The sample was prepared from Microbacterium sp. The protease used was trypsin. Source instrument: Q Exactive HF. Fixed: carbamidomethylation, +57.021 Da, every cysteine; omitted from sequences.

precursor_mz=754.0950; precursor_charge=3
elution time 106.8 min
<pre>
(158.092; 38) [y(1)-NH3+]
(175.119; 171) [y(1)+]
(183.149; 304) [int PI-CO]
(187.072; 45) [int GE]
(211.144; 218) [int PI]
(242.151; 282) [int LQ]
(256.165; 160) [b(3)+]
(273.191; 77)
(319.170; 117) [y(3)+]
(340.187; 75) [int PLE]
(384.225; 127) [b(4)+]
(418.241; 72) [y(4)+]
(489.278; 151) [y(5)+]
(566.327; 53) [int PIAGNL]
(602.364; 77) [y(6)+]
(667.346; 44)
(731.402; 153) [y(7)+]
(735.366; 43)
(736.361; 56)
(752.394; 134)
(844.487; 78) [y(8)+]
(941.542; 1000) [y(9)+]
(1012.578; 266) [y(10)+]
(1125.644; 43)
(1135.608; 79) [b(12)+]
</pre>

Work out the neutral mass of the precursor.
Result 2259.263 Da; calc: (m/z − 1.00728) × 3.

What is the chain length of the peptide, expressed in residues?
Its length is 23 residues.

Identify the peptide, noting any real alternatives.
AALQPIAGNLGEIAPLELAVGSR
Conf.: confident, 99%

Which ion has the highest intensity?
The peak at m/z 941.542 is the ion y(9)+, which here means the last 9 residues (PLELAVGSR), charge 1+.

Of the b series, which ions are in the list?
b3, b4 and b12.

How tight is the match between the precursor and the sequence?
Computed m/z 754.0935, giving +2.0 ppm error.

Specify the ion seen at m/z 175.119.
The ion observed at m/z 175.119 is y(1)+. It represents the last residue (R), charge 1+.